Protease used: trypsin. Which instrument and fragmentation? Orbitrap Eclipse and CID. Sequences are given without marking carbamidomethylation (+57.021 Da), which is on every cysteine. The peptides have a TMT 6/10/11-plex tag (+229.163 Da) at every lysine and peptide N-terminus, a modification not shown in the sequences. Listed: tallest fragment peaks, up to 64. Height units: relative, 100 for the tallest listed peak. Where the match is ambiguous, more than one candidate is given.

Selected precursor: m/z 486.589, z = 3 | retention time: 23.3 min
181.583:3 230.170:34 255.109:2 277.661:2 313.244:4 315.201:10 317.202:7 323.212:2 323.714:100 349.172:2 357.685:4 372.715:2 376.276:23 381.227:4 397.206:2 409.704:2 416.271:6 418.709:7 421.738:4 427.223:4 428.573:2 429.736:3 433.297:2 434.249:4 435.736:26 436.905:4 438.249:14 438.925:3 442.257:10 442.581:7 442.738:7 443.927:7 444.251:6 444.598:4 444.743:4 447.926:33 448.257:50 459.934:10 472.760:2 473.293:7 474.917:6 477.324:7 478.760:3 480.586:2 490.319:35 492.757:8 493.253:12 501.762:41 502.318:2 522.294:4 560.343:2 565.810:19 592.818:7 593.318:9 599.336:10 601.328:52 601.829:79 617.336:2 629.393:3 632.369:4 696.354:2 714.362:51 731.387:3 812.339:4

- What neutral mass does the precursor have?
  1456.745 Da, where the mass equals 3 times (m/z − 1.00728).

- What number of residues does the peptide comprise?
  8 residues long.

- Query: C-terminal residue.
  Lysine (K)

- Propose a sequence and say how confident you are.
  1) SVS[+79.9663]NDRNK	0.99

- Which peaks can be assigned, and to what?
  376.276: y1 +K
490.319: y2 +N
323.714: y3²⁺ +R
381.227: y4²⁺ +D
438.249: y5²⁺ +N
317.202: b1 +S
416.271: b2 +V
812.339: b5 +S[+79.9663]ND
473.293: y2-NH3
629.393: y3-NH3
315.201: y3-NH3²⁺
372.715: y4-NH3²⁺
429.736: y5-NH3²⁺
472.760: y6-H3PO4²⁺
522.294: y7-H3PO4²⁺
599.336: b4-H3PO4
714.362: b5-H3PO4
435.736: b6-H3PO4²⁺
492.757: b7-H3PO4²⁺
480.586: precursor-H2O³⁺
230.170: tag ion